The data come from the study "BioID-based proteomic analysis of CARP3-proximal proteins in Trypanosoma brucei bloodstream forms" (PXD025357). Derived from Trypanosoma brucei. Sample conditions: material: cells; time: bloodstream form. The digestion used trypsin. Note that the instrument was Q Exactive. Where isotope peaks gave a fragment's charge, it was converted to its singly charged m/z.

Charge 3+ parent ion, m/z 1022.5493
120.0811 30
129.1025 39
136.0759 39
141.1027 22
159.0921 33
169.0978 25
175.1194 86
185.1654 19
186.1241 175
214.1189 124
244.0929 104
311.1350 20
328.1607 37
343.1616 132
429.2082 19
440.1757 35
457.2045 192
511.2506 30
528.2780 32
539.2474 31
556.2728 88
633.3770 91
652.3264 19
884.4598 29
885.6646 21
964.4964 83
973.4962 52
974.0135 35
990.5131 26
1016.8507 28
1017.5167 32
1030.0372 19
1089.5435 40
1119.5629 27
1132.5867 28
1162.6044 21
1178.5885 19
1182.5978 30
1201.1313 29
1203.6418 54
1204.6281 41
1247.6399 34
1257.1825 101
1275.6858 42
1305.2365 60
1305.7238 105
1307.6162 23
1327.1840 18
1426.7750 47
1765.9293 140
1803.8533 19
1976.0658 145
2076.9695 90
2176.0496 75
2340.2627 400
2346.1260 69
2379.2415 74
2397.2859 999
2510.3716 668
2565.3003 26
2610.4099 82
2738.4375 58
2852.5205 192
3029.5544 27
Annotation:
  141.1027 int(PA-CO)
  169.0978 int(PA)
  175.1194 y_1
  186.1241 a_2
  214.1189 b_2
  244.0929 int(NE)
  311.1350 b_3-NH3
  328.1607 b_3
  343.1616 int(VNE)
  429.2082 a_4
  440.1757 b_4-NH3
  457.2045 b_4
  528.2780 a_5
  539.2474 b_5-NH3
  556.2728 b_5
  633.3770 y_5
  652.3264 b_6-NH3
  964.4964 y_16-H2O++
  973.4962 y_16++
  990.5131 y_8
  1030.0372 y_17++
  1119.5629 y_9
  1247.6399 y_10
  1305.2365 y_23++
  1426.7750 y_25++
  2340.2627 y_20
  2379.2415 y_21-H2O
  2397.2859 y_21
  2510.3716 y_22
  2738.4375 y_24
  2852.5205 y_25
Peptide matches:
- NVNEVIGPALIGRDELKQEELDTLMLR (99%)
Chemical formula: C132H225N37O44S
Precursor error: +1.1 ppm
Intensity explained: 72%
Backbone bonds with an ion: 13 of 26
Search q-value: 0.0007
Protein: phosphopyruvate hydratase (Tb10.70.4740, Q38BV6)
Residues: 68-94
Taxon: Trypanosoma brucei
Observed mass: 3064.626 Da
Order taken from the database: N1-V2, P8-L10, G12-K17, E20-D22, T23-L26